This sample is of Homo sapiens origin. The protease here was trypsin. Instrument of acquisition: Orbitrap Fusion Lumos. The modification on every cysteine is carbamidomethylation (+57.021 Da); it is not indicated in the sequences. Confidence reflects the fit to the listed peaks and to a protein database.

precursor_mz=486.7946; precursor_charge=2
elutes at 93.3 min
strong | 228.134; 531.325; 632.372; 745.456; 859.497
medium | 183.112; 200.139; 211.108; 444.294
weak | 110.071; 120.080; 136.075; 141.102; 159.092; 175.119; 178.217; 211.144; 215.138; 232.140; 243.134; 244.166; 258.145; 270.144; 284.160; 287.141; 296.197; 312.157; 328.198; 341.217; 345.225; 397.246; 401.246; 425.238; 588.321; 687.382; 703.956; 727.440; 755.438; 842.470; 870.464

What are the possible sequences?
VQIVISSAR - probable

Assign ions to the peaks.
y1 at 175.12, y6 at 632.37, y7 at 745.46, b2 at 228.13, b3 at 341.22, b7 at 727.44, b2-NH3 at 211.11, a2 at 200.14

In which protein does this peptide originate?
Chromosome transmission fidelity protein 8 homolog (CHTF8, P0CG13), residues 2 to 10.

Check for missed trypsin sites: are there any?
Zero missed sites.

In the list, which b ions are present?
b2, b3 and b7.